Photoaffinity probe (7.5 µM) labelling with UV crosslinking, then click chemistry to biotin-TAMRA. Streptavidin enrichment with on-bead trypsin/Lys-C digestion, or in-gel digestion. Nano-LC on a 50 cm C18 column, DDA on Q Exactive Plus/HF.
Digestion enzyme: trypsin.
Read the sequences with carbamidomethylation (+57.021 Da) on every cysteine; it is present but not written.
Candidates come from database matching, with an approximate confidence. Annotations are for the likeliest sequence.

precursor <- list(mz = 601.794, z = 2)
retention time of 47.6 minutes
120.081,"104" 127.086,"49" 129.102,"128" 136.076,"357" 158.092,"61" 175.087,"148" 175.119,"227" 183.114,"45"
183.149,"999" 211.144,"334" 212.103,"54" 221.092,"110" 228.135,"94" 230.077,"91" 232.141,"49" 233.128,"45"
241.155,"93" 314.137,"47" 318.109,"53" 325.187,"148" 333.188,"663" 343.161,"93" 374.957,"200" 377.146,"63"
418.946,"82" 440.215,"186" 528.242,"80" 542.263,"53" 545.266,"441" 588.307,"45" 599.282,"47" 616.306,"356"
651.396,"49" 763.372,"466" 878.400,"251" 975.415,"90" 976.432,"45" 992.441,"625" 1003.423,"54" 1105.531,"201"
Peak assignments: 120.081: F immonium, 158.092: y1-NH3, 175.119: y1, 183.149: a2, 211.144: b2, 228.135: int. LN, 230.077: int. ND, 232.141: y2, 314.137: int. PDT, 325.187: b3, 333.188: y3, 343.161: int. LND, 377.146: int. NDF, 440.215: b4, 528.242: y5-NH3, 545.266: y5, 599.282: y6-NH3, 616.306: y6, 763.372: y7, 878.400: y8, 975.415: y9-NH3, 992.441: y9, 1105.531: y10
Rank 1: PLNDFAPDTGR (secure)
Mods: none; Chemical formula: C52H79N15O18; Monoisotopic mass: 1201.5728 Da; Intensity explained: 78%; Cleavages seen: 9 of 10; Species: Salpingoeca rosetta; Observed mass: 1201.573 Da; Order taken from the database: P7-D8